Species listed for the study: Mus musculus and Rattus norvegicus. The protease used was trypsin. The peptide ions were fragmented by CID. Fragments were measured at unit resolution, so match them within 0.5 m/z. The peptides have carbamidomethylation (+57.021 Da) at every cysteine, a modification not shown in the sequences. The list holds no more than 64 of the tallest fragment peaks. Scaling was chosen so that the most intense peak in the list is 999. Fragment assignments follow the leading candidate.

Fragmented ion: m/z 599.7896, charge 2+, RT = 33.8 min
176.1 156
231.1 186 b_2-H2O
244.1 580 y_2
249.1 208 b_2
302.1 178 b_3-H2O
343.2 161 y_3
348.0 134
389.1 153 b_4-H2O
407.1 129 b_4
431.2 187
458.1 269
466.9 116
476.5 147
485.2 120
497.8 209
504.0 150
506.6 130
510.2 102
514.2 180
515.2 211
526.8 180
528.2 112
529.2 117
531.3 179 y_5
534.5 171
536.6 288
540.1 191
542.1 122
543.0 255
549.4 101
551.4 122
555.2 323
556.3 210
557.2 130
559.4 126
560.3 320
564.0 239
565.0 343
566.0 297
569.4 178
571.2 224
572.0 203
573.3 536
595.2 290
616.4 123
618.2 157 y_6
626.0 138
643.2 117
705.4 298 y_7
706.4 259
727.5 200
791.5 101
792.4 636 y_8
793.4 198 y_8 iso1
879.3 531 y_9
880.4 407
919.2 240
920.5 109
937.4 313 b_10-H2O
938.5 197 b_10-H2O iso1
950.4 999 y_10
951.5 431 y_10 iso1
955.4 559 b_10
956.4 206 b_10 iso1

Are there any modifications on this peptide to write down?
No, nothing to report.

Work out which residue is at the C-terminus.
Residue: lysine (K).

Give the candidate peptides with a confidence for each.
FTASSSSGMVPK (confidence 99%)

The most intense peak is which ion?
The ion y_10 gives the peak at m/z 950.4; it corresponds to the last 10 residues (ASSSSGMVPK), charge 1+.

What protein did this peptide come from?
Neurexin-3 (Nrxn3, Q6P9K9, Mus musculus), residues 1412 to 1423 (shared; other genes: 2).

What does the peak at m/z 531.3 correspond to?
m/z 531.3 corresponds to y_5, i.e. the last 5 residues (GMVPK), charge 1+.